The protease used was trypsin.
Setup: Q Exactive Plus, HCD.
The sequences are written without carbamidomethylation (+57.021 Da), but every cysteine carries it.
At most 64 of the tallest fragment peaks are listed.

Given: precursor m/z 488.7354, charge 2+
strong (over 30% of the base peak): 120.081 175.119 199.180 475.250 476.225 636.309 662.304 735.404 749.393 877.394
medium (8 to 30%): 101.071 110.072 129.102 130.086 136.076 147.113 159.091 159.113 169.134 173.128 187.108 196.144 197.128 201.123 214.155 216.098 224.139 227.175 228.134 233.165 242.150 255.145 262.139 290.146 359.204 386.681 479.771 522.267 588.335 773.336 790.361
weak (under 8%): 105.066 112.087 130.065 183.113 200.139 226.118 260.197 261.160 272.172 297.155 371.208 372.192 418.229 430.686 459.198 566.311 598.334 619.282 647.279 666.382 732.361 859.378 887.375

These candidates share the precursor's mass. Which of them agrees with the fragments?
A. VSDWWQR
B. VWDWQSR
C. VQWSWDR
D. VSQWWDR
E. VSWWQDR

D fits best. Number of matched b and y ions: 4 for A, 2 for B, 5 for C, 7 for D and 5 for E.

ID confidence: 0.99
Identified fragments: imm(Q) = 101.071, imm(R-NH3) = 112.087, imm(W) = 159.091, a2 = 159.113, y1 = 175.119, b2 = 187.108, y2 = 290.146, b3-H2O = 297.155, y5-H2O^2+ = 386.681, y6-NH3^2+ = 430.686, y3-NH3 = 459.198, y3 = 476.225, y4 = 662.304, y5-NH3 = 773.336, y5 = 790.361, y6-H2O = 859.378, y6 = 877.394
Likely also present: LILNYSPR, 2+, precursor 488.28. Ions: b2 = 227.175, y2 = 272.172, y3 = 359.204, y4 = 522.267, y5 = 636.309, y6 = 749.393